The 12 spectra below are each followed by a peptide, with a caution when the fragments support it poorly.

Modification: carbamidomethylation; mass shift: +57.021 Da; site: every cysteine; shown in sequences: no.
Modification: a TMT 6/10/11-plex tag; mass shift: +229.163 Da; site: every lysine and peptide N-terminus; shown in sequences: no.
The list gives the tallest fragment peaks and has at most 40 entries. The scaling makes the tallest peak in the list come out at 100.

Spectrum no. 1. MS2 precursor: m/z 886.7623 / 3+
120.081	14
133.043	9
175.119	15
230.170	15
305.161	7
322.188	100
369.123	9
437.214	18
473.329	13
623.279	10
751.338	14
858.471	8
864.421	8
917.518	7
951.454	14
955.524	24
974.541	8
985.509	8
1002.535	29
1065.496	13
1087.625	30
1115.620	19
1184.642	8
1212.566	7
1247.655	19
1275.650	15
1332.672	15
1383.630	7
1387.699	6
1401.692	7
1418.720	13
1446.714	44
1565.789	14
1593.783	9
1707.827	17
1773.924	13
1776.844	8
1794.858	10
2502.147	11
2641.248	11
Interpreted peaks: 175.119 y(1) | 322.188 y(2) | 437.214 y(3) | 623.279 y(5) | 751.338 y(6) | 864.421 y(7) | 951.454 y(8) | 1065.496 y(9) | 1212.566 y(10) | 1383.630 y(12) | 1002.535 b(7) | 1115.620 b(8) | 1275.650 b(9) | 1332.672 b(10) | 1446.714 b(11) | 1593.783 b(12) | 1707.827 b(13) | 1794.858 b(14) | 305.161 y(2)-NH3 | 985.509 b(7)-NH3 | 1776.844 b(14)-H2O | 974.541 a(7) | 1087.625 a(8) | 1247.655 a(9) | 1418.720 a(11) | 1565.789 a(12) | 120.081 imm. F | 133.043 imm. C(cam) | 230.170 tag ion
Best candidate: LRGQTCGLCGNFNSIQADDFR, 0.99

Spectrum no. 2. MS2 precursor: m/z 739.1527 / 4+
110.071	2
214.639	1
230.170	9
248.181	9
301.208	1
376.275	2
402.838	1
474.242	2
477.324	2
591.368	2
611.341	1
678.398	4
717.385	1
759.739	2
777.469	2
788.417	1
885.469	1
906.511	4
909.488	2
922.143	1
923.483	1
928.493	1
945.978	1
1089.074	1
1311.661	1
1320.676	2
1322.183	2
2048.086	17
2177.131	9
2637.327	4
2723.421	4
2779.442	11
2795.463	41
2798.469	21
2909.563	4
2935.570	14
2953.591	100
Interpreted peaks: 376.275 y(1) | 477.324 y(2) | 591.368 y(3) | 678.398 y(4) | 777.469 y(5) | 906.511 y(6) | 301.208 b(1) | 611.341 b(10) 3+ | 2048.086 b(12) | 2177.131 b(13) | 1089.074 b(13) 2+ | 788.417 b(15) 3+ | 2953.591 precursor | 230.170 tag ion
Best candidate: ASENNENKKETDEVSNTK, 0.90

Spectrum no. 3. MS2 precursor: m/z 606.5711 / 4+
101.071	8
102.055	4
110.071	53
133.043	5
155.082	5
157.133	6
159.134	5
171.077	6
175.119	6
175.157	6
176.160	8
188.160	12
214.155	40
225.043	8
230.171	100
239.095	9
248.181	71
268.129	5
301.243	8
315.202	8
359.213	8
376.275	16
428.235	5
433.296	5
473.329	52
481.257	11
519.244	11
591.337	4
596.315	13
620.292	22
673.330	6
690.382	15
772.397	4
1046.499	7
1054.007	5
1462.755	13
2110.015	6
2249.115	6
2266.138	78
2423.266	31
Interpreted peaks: 376.275 y(1) | 473.329 y(2) | 690.382 y(4) | 481.257 y(6) 2+ | 359.213 b(1) | 519.244 b(2) | 620.292 b(3) | 1462.755 b(8) | 2423.266 precursor | 101.071 imm. Q | 102.055 imm. E | 133.043 imm. C(cam) | 230.171 tag ion
Best candidate: ECTIQEKDRDGCPK, 0.99

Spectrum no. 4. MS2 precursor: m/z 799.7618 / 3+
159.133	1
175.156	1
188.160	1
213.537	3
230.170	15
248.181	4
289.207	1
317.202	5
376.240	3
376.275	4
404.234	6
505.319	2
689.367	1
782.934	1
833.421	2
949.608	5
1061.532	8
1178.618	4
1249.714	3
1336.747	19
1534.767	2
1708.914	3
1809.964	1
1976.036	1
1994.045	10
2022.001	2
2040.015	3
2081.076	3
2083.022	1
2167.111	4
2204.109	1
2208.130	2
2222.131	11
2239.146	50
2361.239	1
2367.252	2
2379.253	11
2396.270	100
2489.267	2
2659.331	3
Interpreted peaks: 376.275 y(1) | 505.319 y(2) | 949.608 y(4) | 1249.714 y(7) | 1336.747 y(8) | 782.934 y(10) 2+ | 1708.914 y(12) | 1809.964 y(13) | 1994.045 y(15) | 2081.076 y(16) | 317.202 b(1) | 404.234 b(2) | 689.367 b(5) | 833.421 b(7) | 1061.532 b(9) | 2022.001 b(16) | 1976.036 y(15)-H2O | 289.207 a(1) | 376.240 a(2) | 230.170 tag ion
Best candidate: SSPSTGSLDSGNESKEK, 0.99

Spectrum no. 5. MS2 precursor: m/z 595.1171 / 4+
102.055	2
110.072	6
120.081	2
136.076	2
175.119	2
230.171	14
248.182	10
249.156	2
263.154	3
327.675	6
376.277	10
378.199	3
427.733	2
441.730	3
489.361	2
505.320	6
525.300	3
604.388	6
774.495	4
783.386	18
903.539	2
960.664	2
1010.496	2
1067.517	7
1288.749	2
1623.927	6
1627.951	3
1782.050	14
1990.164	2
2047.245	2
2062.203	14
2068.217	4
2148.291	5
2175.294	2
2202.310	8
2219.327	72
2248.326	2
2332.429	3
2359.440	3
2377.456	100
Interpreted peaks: 376.277 y(1) | 489.361 y(2) | 960.664 y(4) | 2047.245 y(12) | 1288.749 b(8) | 2377.456 precursor | 102.055 imm. E | 230.171 tag ion
Best candidate: TGEALKTEENKIK, 0.90

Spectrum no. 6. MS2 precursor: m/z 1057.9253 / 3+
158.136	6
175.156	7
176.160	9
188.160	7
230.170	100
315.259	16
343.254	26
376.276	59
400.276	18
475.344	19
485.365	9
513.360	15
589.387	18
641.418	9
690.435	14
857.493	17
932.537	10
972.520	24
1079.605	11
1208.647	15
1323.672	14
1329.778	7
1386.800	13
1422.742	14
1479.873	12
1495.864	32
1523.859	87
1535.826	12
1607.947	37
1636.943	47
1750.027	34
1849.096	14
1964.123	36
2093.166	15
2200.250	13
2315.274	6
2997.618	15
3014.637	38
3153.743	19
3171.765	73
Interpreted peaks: 376.276 y(1) | 475.344 y(2) | 589.387 y(3) | 690.435 y(4) | 932.537 y(6) | 1079.605 y(7) | 1208.647 y(8) | 1323.672 y(9) | 1422.742 y(10) | 1535.826 y(11) | 2200.250 y(15) | 2315.274 y(16) | 343.254 b(1) | 400.276 b(2) | 513.360 b(3) | 641.418 b(4) | 857.493 b(6) | 972.520 b(7) | 1329.778 b(8) | 1386.800 b(9) | 1523.859 b(10) | 1636.943 b(11) | 1750.027 b(12) | 1849.096 b(13) | 1964.123 b(14) | 2093.166 b(15) | 315.259 a(1) | 485.365 a(3) | 1495.864 a(10) | 3171.765 precursor | 230.170 tag ion
Best candidate: LGIQTDDKGHIIVDEFQNTNVK, 0.99

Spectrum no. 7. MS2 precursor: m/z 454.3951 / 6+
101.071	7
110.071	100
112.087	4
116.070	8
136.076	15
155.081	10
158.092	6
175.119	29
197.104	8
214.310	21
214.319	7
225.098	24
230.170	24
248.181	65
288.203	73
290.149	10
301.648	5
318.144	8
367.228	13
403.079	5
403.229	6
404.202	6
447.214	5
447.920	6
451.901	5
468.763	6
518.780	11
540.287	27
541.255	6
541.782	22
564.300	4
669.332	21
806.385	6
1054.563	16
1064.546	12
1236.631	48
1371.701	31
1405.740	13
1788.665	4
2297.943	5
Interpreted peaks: 175.119 y(1) | 288.203 y(2) | 403.229 y(3) | 540.287 y(4) | 669.332 y(5) | 806.385 y(6) | 447.214 y(7) 2+ | 541.255 y(9) 2+ | 367.228 b(1) | 541.782 b(8) 2+ | 1236.631 b(10) | 158.092 y(1)-NH3 | 1064.546 b(8)-H2O | 155.081 internal PG | 197.104 internal SH-CO | 225.098 internal SH | 318.144 internal PGY | 110.071 imm. H | 112.087 imm. R-NH3 | 136.076 imm. Y | 230.170 tag ion
Best candidate: HSGFSVTHPGYLGASTSHEHDLR, 0.99

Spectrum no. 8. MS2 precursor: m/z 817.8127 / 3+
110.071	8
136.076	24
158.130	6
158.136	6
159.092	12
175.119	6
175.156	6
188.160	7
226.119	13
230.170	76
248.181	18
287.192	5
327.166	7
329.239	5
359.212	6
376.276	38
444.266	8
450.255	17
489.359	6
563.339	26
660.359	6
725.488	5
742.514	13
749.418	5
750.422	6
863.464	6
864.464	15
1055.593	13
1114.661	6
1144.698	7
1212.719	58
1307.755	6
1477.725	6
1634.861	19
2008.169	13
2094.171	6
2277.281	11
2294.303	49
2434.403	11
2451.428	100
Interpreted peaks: 376.276 y(1) | 742.514 y(4) | 2008.169 y(12) | 329.239 b(1) | 444.266 b(2) | 1144.698 b(6) | 1307.755 b(7) | 725.488 y(4)-NH3 | 2451.428 precursor | 136.076 imm. Y | 230.170 tag ion
Best candidate: VDKITEYLCEPLRK, 0.90

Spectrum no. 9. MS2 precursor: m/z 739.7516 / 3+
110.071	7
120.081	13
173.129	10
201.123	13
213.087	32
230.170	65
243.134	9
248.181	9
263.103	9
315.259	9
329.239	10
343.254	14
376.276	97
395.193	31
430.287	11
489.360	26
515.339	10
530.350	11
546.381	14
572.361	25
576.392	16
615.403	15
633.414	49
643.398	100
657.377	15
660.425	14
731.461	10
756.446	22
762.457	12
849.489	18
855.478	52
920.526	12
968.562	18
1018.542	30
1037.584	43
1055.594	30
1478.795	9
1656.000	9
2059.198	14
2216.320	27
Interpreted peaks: 376.276 y(1) | 489.360 y(2) | 576.392 y(3) | 633.414 y(4) | 762.457 y(5) | 849.489 y(6) | 920.526 y(7) | 329.239 b(1) | 515.339 b(3) | 572.361 b(4) | 643.398 b(5) | 855.478 b(7) | 968.562 b(8) | 1055.594 b(9) | 615.403 y(4)-H2O | 1037.584 b(9)-H2O | 173.129 internal LS-CO | 201.123 internal LS | 213.087 internal PD | 243.134 internal LE | 230.170 tag ion
Best candidate: VSVGAPDLSLEASEGSIK, 0.99

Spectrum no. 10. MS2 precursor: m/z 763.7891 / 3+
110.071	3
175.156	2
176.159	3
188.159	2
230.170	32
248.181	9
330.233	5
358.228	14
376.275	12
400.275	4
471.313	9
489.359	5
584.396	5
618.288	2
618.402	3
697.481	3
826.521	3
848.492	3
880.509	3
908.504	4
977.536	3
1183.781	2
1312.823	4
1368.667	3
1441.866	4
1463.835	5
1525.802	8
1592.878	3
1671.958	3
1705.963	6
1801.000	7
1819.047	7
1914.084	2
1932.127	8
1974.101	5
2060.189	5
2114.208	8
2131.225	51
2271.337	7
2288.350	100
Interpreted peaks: 376.275 y(1) | 489.359 y(2) | 618.402 y(3) | 848.492 y(5) | 977.536 y(6) | 1463.835 y(8) | 1592.878 y(9) | 1705.963 y(10) | 1819.047 y(11) | 1932.127 y(12) | 358.228 b(1) | 471.313 b(2) | 584.396 b(3) | 697.481 b(4) | 826.521 b(5) | 1183.781 b(6) | 1312.823 b(7) | 1441.866 b(8) | 1671.958 b(10) | 1801.000 b(11) | 1914.084 b(12) | 330.233 a(1) | 230.170 tag ion
Best candidate: QIILEKEETEELK, 0.99

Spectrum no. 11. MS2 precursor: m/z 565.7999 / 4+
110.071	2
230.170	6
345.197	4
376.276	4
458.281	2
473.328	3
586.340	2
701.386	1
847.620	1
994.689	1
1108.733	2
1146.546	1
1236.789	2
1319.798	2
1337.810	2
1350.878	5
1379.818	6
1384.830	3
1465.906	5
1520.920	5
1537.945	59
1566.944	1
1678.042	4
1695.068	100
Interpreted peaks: 376.276 y(1) | 473.328 y(2) | 1146.546 b(8) | 110.071 imm. H | 230.170 tag ion
Best candidate: YLMDEGAHLHIYDPK, 0.60

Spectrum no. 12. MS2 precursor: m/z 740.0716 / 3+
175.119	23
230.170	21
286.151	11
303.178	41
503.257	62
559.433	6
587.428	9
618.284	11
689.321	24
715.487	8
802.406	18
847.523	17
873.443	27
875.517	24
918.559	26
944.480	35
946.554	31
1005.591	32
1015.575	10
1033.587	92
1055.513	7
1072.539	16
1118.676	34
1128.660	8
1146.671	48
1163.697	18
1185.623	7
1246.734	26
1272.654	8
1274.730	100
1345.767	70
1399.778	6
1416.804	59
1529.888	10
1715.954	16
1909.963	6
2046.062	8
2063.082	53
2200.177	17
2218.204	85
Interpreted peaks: 175.119 y(1) | 303.178 y(2) | 503.257 y(4) | 618.284 y(5) | 689.321 y(6) | 802.406 y(7) | 873.443 y(8) | 944.480 y(9) | 1072.539 y(10) | 1185.623 y(11) | 1272.654 y(12) | 587.428 b(1) | 715.487 b(2) | 875.517 b(3) | 946.554 b(4) | 1033.587 b(5) | 1146.671 b(6) | 1274.730 b(7) | 1345.767 b(8) | 1416.804 b(9) | 1529.888 b(10) | 1715.954 b(12) | 286.151 y(2)-NH3 | 1055.513 y(10)-NH3 | 1015.575 b(5)-H2O | 1128.660 b(6)-H2O | 1399.778 b(9)-NH3 | 559.433 a(1) | 847.523 a(3) | 918.559 a(4) | 1005.591 a(5) | 1118.676 a(6) | 1246.734 a(7) | 2218.204 precursor | 230.170 tag ion
Best candidate: KQCASLQAAIADAEQR, 0.99

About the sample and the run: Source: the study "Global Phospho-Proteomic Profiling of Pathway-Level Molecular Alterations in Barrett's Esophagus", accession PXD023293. In terms of species, the sample is from Homo sapiens. Protease: trypsin. For these measurements the instrument was Q Exactive HF-X. Peaks come from MaxQuant's processed lists, in which most multiply charged fragments are given as 1+.